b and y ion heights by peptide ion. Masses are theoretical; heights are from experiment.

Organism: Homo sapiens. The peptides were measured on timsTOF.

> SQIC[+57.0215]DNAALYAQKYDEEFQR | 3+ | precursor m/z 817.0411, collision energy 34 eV
216.098, 46 = b2
329.182, 66 = b3
489.213, 38 = b4
557.762, 45 = y8^2+
579.289, 52 = y4
604.240, 37 = b5
621.791, 47 = y9^2+
657.310, 59 = y10^2+
708.331, 31 = y5
718.282, 33 = b6
732.351, 57 = b13^2+
738.841, 62 = y11^2+
789.320, 35 = b7
795.383, 51 = y12^2+
813.883, 24 = b14^2+
823.358, 42 = y6
830.902, 58 = y13^2+
860.357, 43 = b8
866.420, 64 = y14^2+
923.442, 48 = y15^2+
935.917, 39 = b16^2+
980.955, 100 = y16^2+
986.421, 5 = y7
1060.971, 55 = y17^2+
1114.516, 38 = y8
1117.513, 63 = y18^2+
1242.575, 31 = y9

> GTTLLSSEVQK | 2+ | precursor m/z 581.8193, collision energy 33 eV
374.240, 44 = y3
503.282, 11 = y4
573.324, 55 = b6
590.314, 86 = y5
677.346, 85 = y6
790.430, 100 = y7
903.515, 27 = y8
1004.562, 33 = y9

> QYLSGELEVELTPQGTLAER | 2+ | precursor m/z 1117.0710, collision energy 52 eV
292.129, 32 = b2
304.162, 30 = y2
375.199, 48 = y3
405.213, 100 = b3
488.283, 44 = y4
492.245, 28 = b4
589.330, 43 = y5
678.309, 26 = b6
774.410, 55 = y7
791.393, 50 = b7
871.463, 38 = y8
920.436, 7 = b8
972.511, 23 = y9
1019.504, 49 = b9
1085.595, 29 = y10
1148.547, 46 = b10
1214.638, 36 = y11
1313.706, 27 = y12
1362.679, 15 = b12
1442.749, 21 = y13

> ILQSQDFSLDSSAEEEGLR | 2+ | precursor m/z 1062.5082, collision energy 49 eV
474.267, 46 = y4
685.352, 100 = b6
977.453, 32 = y9
1092.480, 18 = y10
1292.596, 30 = y12
1321.627, 82 = b12

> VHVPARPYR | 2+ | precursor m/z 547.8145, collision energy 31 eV
237.135, 78 = b2
336.203, 61 = b3
435.235, 75 = y3
504.293, 46 = b5
591.336, 34 = y4
660.394, 15 = b6
759.426, 100 = y6
858.494, 26 = y7

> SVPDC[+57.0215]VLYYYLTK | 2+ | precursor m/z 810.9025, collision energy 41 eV
361.245, 65 = y3
524.308, 79 = y4
687.371, 100 = y5
850.435, 81 = y6
963.519, 49 = y7
1062.587, 71 = y8
1222.618, 60 = y9
1337.645, 35 = y10
1434.697, 96 = y11

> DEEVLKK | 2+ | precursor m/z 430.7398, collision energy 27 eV
245.077, 45 = b2
275.208, 15 = y2
374.119, 51 = b3
388.292, 52 = y3
473.188, 49 = b4
487.360, 88 = y4
586.272, 7 = b5
616.403, 100 = y5
714.367, 46 = b6
745.445, 33 = y6

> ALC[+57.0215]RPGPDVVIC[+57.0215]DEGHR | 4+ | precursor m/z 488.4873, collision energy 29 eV
387.153, 100 = y6^2+
443.695, 82 = y7^2+
483.745, 69 = b9^2+
498.242, 76 = y4
613.269, 41 = y5
655.334, 47 = b6
773.299, 52 = y6
867.414, 54 = b8
886.384, 53 = y7
985.452, 60 = y8

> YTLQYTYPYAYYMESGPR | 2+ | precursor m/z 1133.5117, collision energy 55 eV
265.118, 100 = b2
506.261, 39 = b4
669.324, 32 = b5
676.308, 63 = y6
770.372, 90 = b6
1002.435, 40 = y8
1333.588, 24 = y11